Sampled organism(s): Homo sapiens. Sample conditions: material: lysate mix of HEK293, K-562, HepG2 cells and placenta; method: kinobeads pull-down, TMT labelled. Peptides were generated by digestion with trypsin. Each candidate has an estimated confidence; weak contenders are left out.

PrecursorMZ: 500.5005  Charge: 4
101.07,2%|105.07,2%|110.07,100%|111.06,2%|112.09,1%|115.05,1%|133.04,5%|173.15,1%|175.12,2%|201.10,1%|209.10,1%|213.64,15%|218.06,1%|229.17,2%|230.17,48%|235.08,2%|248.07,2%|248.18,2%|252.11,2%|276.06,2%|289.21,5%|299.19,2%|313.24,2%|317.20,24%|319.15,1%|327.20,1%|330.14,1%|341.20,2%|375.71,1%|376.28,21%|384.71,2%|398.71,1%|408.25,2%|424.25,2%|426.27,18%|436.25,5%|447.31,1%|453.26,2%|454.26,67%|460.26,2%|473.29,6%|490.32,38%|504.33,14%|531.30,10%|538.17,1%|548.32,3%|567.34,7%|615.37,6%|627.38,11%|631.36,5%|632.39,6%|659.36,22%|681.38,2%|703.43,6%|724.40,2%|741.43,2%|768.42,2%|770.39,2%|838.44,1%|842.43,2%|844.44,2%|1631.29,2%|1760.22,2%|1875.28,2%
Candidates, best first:
  (+229.16)-SHLNSC(+57.02)DTNNHNK(+229.16)	very strong
Mods: a TMT 6/10/11-plex tag on the N-terminus, carbamidomethylation on C6 and a TMT 6/10/11-plex tag on K13
Calculated monoisotopic mass: 1997.9743 Da
Backbone bonds with an ion: 9 of 12
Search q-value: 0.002
Protein match: Homeodomain-interacting protein kinase 3 (HIPK3, Q9H422)
Location: 551-563
Organism: Homo sapiens
Observed mass: 1997.973 Da
Identified fragments:
376.28: y1
490.32: y2
627.38: y3
741.43: y4
317.20: b1
454.26: b2
567.34: b3
681.38: b4
341.20: b4 2+
768.42: b5
384.71: b5 2+
473.29: y2-NH3
724.40: y4-NH3
838.44: y5-NH3
436.25: b2-H2O
375.71: b5-H2O 2+
289.21: a1
426.27: a2
248.07: internal SC(+57.02)
252.11: internal NH
276.06: internal C(+57.02)D
110.07: Imm-H
133.04: Imm-C(cam)
230.17: intact tag